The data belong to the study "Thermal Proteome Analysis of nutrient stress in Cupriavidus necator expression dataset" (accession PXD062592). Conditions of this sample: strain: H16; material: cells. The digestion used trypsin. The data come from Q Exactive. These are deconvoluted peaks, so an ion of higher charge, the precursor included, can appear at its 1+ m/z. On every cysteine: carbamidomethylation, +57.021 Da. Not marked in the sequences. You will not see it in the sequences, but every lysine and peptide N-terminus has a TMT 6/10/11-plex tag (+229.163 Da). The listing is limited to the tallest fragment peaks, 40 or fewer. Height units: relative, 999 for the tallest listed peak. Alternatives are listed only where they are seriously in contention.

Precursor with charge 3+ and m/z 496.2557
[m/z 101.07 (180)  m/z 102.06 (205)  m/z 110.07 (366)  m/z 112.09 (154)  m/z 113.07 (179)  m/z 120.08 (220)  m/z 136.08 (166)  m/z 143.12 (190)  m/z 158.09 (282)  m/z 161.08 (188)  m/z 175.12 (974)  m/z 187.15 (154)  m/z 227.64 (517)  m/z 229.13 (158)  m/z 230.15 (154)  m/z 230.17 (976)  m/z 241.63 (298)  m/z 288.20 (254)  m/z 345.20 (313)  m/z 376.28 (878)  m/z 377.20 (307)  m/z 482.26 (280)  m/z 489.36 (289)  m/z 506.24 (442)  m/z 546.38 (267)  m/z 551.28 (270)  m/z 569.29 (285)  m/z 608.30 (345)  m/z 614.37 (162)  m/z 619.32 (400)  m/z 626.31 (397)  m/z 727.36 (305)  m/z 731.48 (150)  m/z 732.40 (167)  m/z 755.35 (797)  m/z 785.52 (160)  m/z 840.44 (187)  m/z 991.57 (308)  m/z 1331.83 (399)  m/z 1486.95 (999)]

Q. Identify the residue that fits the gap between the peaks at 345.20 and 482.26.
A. Gap 137.06: histidine (H), residue mass 137.06.

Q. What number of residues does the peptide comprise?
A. Its length is 11 residues.

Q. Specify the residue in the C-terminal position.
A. Arginine [R].

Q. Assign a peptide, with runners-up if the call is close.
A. DHSGELIEMAR
Confidence: 0.99

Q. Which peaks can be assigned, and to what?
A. E immonium (102.06); H immonium (110.07); R-NH3 immonium (112.09); y1-NH3 (158.09); y1 (175.12); y2-NH3 (229.13); intact tag (230.17); b2^2+ (241.63); b1 (345.20); y3 (377.20); b2 (482.26); y4 (506.24); b3-H2O (551.28); b3 (569.29); b4-H2O (608.30); y5 (619.32); b4 (626.31); a5 (727.36); y6 (732.40); b5 (755.35)

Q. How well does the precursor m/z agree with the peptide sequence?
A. The error is +0.3 ppm, given a calculated m/z of 496.2556.